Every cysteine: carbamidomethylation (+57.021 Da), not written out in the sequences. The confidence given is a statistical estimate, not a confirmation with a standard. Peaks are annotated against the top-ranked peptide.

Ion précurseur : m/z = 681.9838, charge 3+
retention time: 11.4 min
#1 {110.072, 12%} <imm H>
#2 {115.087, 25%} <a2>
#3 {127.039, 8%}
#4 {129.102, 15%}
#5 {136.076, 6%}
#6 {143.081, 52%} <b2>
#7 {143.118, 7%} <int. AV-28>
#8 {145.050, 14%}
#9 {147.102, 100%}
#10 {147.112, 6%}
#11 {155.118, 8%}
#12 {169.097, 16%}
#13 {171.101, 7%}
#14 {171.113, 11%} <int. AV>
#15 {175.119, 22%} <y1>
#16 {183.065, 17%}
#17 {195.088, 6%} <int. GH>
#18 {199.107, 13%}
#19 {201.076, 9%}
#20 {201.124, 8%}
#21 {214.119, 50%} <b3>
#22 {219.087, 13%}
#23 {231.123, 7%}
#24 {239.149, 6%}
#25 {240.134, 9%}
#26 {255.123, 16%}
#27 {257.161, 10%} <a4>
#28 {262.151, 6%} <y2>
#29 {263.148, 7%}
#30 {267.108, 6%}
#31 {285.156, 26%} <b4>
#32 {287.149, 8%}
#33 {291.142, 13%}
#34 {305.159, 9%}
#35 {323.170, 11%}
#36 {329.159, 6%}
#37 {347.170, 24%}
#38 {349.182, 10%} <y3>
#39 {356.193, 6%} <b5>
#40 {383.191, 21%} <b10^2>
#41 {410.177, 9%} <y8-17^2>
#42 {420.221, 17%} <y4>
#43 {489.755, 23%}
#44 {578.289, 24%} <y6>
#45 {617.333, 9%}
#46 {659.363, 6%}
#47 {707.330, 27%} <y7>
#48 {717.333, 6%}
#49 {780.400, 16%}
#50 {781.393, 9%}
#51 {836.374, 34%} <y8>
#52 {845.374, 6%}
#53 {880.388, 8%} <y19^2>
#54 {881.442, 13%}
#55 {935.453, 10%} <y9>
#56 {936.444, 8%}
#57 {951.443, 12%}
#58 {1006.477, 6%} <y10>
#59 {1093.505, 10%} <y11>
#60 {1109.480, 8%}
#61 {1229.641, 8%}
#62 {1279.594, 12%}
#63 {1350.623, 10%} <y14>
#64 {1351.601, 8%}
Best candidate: AAAAAGSGHAGESAVEESAASSR - 0.99
Elemental formula: C80H130N28O35
Share of listed intensity explained: 45%
Backbone bonds with an ion: 16 of 22
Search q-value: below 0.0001
Protein match: Uncharacterized protein (CHLRE_01g034500v5, A0A2K3E742)
Location: 3896-3918
Species: Chlamydomonas reinhardtii
Neutral mass: 2042.930 Da

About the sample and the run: Sample source (organism): Chlamydomonas reinhardtii. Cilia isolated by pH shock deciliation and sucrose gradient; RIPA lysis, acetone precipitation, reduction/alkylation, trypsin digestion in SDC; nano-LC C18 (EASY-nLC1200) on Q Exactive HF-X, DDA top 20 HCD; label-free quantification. Conditions of this sample: strain: 21gr (CC-1690, mt+); genotype: wild type; material: cilia. Digestion protease: trypsin. Fragmentation: HCD.